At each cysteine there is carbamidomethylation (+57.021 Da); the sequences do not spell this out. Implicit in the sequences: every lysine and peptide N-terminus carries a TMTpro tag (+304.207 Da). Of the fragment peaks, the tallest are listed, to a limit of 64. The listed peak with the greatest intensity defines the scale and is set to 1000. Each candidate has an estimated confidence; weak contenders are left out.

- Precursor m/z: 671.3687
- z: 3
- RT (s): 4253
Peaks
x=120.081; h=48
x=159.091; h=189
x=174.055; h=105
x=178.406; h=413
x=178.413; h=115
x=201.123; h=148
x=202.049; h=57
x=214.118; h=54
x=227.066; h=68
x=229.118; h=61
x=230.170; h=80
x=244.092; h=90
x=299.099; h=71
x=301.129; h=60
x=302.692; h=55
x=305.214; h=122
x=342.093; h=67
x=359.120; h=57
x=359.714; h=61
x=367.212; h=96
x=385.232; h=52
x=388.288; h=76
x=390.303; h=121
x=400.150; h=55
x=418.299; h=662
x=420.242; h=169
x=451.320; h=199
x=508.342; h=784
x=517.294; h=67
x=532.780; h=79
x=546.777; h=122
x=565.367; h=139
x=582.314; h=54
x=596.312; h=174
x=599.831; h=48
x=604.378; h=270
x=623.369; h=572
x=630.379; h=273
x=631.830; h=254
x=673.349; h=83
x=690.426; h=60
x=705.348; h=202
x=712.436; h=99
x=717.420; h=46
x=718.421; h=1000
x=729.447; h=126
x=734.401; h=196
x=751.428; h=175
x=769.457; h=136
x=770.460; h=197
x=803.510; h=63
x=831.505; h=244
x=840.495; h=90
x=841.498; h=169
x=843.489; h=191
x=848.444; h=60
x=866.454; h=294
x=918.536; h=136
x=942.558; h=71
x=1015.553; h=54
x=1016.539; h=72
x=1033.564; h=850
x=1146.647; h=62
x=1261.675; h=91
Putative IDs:
* IWNLSDIDQDGK: almost certain
Error: -1.4 ppm; Intensity explained: 62%; Bonds covered: 11 of 11; Source protein: Intersectin-1 (ITSN1, Q15811); Position in protein: 262-273; Protein's organism: Homo sapiens; Specificity: one end was not made by the enzyme
Identified fragments:
451.320 → y1 +K
508.342 → y2 +G
623.369 → y3 +D
751.428 → y4 +Q
866.454 → y5 +D
418.299 → b1 +I
604.378 → b2 +W
718.421 → b3 +N
831.505 → b4 +L
918.536 → b5 +S
1033.564 → b6 +D
1146.647 → b7 +I
1261.675 → b8 +D
734.401 → y4-NH3
367.212 → y4-H2O++
848.444 → y5-H2O
1015.553 → b6-H2O
1016.539 → b6-NH3
390.303 → a1
690.426 → a3
803.510 → a4
201.123 → int(LS)
229.118 → int(DI)
244.092 → int(DQ)
301.129 → int(WN)
359.120 → int(DQD)
159.091 → imm W
305.214 → cleaved tag

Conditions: Sample origin: Homo sapiens. Conditions of this sample: strain: HCT116; material: cell lysate; extract: soluble fraction after 48-58 °C heat gradient; multiplexed treatments: water control, O-acetyl-ADP-ribose, ADP-ribose, nicotinamide, NAD, AMP (1 mM each). Digested with trypsin. Instrument: Orbitrap Fusion Lumos (fragmentation by HCD).